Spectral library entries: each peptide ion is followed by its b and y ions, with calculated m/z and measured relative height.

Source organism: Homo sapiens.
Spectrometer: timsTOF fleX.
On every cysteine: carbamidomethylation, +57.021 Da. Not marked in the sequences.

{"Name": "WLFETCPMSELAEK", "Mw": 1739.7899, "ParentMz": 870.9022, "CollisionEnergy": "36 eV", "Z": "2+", "msms": [[447.239,457,"b3"],[576.282,999,"b4"],[676.351,300,"y6"],[677.329,185,"b5"],[1064.475,785,"y9"],[1441.634,471,"y12"]]}

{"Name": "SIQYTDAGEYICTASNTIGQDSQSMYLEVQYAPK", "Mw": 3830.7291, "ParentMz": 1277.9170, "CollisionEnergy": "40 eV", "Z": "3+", "msms": [[606.325,710,"y5"],[705.393,486,"y6"],[779.357,486,"b7"],[834.436,131,"y7"],[922.430,999,"y16++"],[965.421,263,"b9"],[978.972,697,"y17++"],[1130.034,500,"y20++"]]}

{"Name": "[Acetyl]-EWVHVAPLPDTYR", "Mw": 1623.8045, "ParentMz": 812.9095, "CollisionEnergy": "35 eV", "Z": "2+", "msms": [[693.336,250,"b5"],[764.394,999,"y6"],[861.425,237,"b7"],[861.446,368,"y7"],[932.484,736,"y8"],[974.509,302,"b8"],[1168.611,605,"y10"]]}

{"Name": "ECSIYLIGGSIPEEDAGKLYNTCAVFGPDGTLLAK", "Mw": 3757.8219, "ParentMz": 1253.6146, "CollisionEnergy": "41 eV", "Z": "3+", "msms": [[377.113,278,"b3"],[490.197,666,"b4"],[717.414,333,"y7"],[766.344,366,"b6"],[814.467,400,"y8"],[871.488,377,"y9"],[879.428,533,"b7"],[936.450,255,"b8"],[993.471,389,"b9"],[1016.998,233,"b19++"],[1193.587,511,"b11"],[1283.628,733,"y24++"],[1340.170,799,"y25++"],[1440.708,999,"y28++"],[1497.250,877,"y29++"]]}

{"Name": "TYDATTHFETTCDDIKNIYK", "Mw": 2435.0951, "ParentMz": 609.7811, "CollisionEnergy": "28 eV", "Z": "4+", "msms": [[380.145,614,"b3"],[447.258,999,"y7++"],[653.278,219,"b6"],[685.835,864,"y11++"],[750.356,677,"y12++"],[823.890,635,"y13++"],[892.420,250,"y14++"],[1008.536,364,"y8"]]}

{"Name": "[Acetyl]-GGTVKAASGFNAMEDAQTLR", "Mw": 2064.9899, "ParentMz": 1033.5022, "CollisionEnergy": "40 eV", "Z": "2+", "msms": [[703.373,610,"y6"],[714.378,601,"b8"],[918.468,440,"b10"],[1032.511,999,"b11"],[1034.494,237,"y9"]]}

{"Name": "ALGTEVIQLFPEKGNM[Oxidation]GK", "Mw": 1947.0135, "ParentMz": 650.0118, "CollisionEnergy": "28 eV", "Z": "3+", "msms": [[472.240,313,"b5"],[522.234,74,"y5"],[568.792,212,"y10++"],[571.309,94,"b6"],[632.821,247,"y11++"],[650.329,321,"y6"],[684.393,133,"b7"],[689.363,278,"y12++"],[738.898,544,"y13++"],[803.419,494,"y14++"],[812.451,141,"b8"],[853.943,149,"y15++"],[876.424,219,"y8"],[882.453,999,"y16++"],[925.535,157,"b9"],[938.995,200,"y17++"],[1023.493,219,"y9"],[1072.604,82,"b10"],[1136.577,82,"y10"]]}

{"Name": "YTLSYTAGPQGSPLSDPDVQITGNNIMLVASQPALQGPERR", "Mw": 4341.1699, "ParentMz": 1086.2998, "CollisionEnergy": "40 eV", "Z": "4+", "msms": [[628.298,799,"b5"],[800.383,400,"b7"],[857.404,346,"b8"],[883.491,746,"y16++"],[1076.568,999,"y20++"],[1082.515,573,"b10"],[1226.569,373,"b12"],[1453.743,613,"y27++"]]}

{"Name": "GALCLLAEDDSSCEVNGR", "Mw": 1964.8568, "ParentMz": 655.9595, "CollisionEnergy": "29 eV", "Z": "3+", "msms": [[346.183,730,"y3"],[402.181,539,"b4"],[411.182,999,"y7++"],[445.252,943,"y4"],[454.698,618,"y8++"],[515.265,685,"b5"],[574.294,337,"y5"],[628.349,876,"b6"],[669.765,808,"y12++"],[699.386,853,"b7"],[726.307,651,"y13++"],[734.325,573,"y6"],[782.849,528,"y14++"],[821.357,685,"y7"],[828.428,494,"b8"],[862.864,797,"y15++"],[908.389,393,"y8"],[943.455,629,"b9"],[1023.416,864,"y9"],[1138.443,449,"y10"],[1145.514,123,"b11"]]}

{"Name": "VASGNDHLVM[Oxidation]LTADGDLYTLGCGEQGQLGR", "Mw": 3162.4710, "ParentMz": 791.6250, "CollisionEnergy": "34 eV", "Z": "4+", "msms": [[232.140,602,"y2"],[345.224,336,"y3"],[473.283,389,"y4"],[520.745,328,"b10++"],[530.305,907,"y5"],[531.243,694,"y10++"],[587.785,602,"y11++"],[627.811,648,"b12++"],[658.363,473,"y6"],[719.841,404,"y13++"],[720.843,633,"b14++"],[749.354,305,"b15++"],[776.383,297,"y14++"],[787.406,427,"y7"],[806.867,999,"b16++"],[844.427,541,"y8"],[862.407,656,"y16++"],[863.409,648,"b17++"],[893.448,69,"b9"],[944.941,526,"b18++"],[1004.458,503,"y9"],[1052.007,290,"b20++"],[1061.479,343,"y10"],[1062.505,351,"y20++"],[1080.518,557,"b21++"],[1153.567,282,"b11"],[1174.563,290,"y11"],[1275.611,488,"y12"]]}

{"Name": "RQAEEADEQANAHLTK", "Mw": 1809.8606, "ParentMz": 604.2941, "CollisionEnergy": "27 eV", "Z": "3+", "msms": [[361.245,636,"y3"],[441.743,726,"y8++"],[485.247,519,"b4"],[498.303,739,"y4"],[564.749,895,"b10++"],[569.341,765,"y5"],[599.297,999,"y11++"],[614.289,869,"b5"],[657.289,532,"b12++"],[683.383,441,"y6"],[685.326,649,"b6"],[725.819,882,"b13++"],[754.421,843,"y7"],[800.353,804,"b7"],[832.885,714,"b15++"],[882.479,428,"y8"],[929.396,454,"b8"]]}

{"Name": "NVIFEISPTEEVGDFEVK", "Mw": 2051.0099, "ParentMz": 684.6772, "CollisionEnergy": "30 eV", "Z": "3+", "msms": [[474.271,575,"b4"],[603.314,260,"b5"],[625.301,609,"y11++"],[637.319,322,"y5"],[668.817,493,"y12++"],[694.341,417,"y6"],[716.398,370,"b6"],[793.409,513,"y7"],[803.430,294,"b7"],[863.415,999,"y15++"],[922.452,315,"y8"],[1001.530,240,"b9"],[1051.494,62,"y9"],[1130.573,274,"b10"],[1336.627,370,"y12"]]}

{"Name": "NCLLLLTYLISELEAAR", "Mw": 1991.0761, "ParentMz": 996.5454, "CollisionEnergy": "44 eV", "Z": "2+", "msms": [[246.156,385,"y2"],[446.236,518,"y4"],[501.249,999,"b4"],[559.320,662,"y5"],[614.333,108,"b5"],[727.417,277,"b6"],[888.479,253,"y8"],[991.528,951,"b8"],[1001.563,662,"y9"],[1104.612,180,"b9"],[1217.696,626,"b10"],[1265.674,578,"y11"],[1378.758,590,"y12"],[1604.926,156,"y14"]]}

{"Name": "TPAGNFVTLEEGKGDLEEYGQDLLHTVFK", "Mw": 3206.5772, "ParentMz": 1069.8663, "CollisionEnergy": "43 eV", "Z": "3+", "msms": [[393.250,669,"y3"],[494.297,433,"y4"],[588.278,556,"b6"],[631.356,669,"y5"],[687.346,639,"b7"],[744.440,412,"y6"],[788.394,783,"b8"],[789.894,999,"y13++"],[857.524,412,"y7"],[901.478,453,"b9"],[972.551,227,"y8"],[996.507,103,"y17++"],[1025.018,247,"y18++"],[1025.984,391,"b19++"],[1030.520,773,"b10"],[1089.539,268,"y19++"],[1100.610,371,"y9"],[1154.061,855,"y20++"],[1157.631,402,"y10"],[1159.563,402,"b11"],[1210.603,484,"y21++"],[1261.126,639,"y22++"],[1310.661,628,"y23++"],[1320.695,412,"y11"],[1357.651,947,"b25++"],[1384.195,258,"y24++"],[1408.175,484,"b26++"]]}